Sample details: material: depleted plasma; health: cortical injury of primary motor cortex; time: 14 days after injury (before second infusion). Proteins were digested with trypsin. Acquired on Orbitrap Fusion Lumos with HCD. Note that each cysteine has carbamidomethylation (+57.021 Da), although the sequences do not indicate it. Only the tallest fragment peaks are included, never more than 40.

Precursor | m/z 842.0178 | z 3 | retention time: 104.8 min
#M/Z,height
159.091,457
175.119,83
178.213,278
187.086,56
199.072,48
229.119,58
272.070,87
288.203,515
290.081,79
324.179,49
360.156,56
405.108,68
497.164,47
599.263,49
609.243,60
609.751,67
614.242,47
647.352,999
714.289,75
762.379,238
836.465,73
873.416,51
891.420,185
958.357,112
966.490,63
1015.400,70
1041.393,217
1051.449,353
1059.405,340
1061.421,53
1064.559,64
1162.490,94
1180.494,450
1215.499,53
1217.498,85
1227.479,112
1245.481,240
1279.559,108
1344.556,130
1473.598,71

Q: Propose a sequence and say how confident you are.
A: STCIHDEDTWVECEDPFDLR, probability 99%

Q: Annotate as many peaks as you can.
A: W immonium 159.091, y1 175.119, int VE 229.119, int EC-H2O 272.070, y2 288.203, int EC 290.081, y5(2+) 324.179, int DPF 360.156, int CED 405.108, int HDED 497.164, b5 599.263, b10-H2O(2+) 614.242, y5 647.352, b6 714.289, y6 762.379, y7-H2O 873.416, y7 891.420, b8 958.357, b9-H2O 1041.393, y8 1051.449, b9 1059.405, b17(2+) 1061.421, y9-H2O 1162.490, y9 1180.494, a10 1217.498, b10-H2O 1227.479, b10 1245.481, y10 1279.559, b11 1344.556, b12 1473.598

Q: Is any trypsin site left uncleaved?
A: There are none.

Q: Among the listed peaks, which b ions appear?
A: b5, b6, b8, b9, b10, b11, b12 and b17.

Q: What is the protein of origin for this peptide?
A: CD5 molecule like (CD5L, A0A5F8AC66), residues 226 to 245 (shared; other genes: 1).

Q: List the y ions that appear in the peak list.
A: y1, y2, y5, y6, y7, y8, y9 and y10.